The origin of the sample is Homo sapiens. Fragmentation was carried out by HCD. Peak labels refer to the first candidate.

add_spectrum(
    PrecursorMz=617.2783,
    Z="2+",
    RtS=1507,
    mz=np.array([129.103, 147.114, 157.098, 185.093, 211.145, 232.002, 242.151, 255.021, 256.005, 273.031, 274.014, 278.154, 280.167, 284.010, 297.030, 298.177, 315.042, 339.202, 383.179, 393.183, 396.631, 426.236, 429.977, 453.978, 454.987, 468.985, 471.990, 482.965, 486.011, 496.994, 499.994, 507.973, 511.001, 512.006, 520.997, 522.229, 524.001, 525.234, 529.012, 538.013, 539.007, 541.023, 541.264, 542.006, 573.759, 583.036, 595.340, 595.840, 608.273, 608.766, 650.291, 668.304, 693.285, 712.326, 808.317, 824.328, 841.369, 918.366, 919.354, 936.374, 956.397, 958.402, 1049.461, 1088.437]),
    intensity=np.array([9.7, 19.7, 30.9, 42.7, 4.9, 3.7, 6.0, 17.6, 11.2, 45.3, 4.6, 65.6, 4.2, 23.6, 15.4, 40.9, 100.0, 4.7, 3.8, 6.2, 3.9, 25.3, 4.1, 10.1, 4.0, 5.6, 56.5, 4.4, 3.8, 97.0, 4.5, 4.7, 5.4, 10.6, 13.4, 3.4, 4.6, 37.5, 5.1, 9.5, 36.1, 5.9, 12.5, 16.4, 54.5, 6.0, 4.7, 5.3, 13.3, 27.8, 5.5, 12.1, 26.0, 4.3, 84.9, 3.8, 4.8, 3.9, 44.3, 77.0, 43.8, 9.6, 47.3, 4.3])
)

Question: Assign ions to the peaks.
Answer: 147.114 y1 | 278.154 y2 | 393.183 y3 | 522.229 y4 | 693.285 y6 | 808.317 y7 | 936.374 y8 | 1049.461 y9 | 525.234 y9²⁺ | 573.759 y10²⁺ | 185.093 b2 | 298.177 b3 | 426.236 b4 | 541.264 b5 | 712.326 b7 | 841.369 b8 | 956.397 b9 | 129.103 y1-H2O | 918.366 y8-H2O | 919.354 y8-NH3 | 280.167 b3-H2O | 157.098 a2 | 608.273 precursor-H2O²⁺ | 608.766 precursor-NH3²⁺ | 211.145 internal-PI | 242.151 internal-IQ | 339.202 internal-PIQ

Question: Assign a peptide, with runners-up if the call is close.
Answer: SPIQDGNEDMK 99%

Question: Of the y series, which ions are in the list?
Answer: y1, y2, y3, y4, y6, y7, y8, y9 and y10.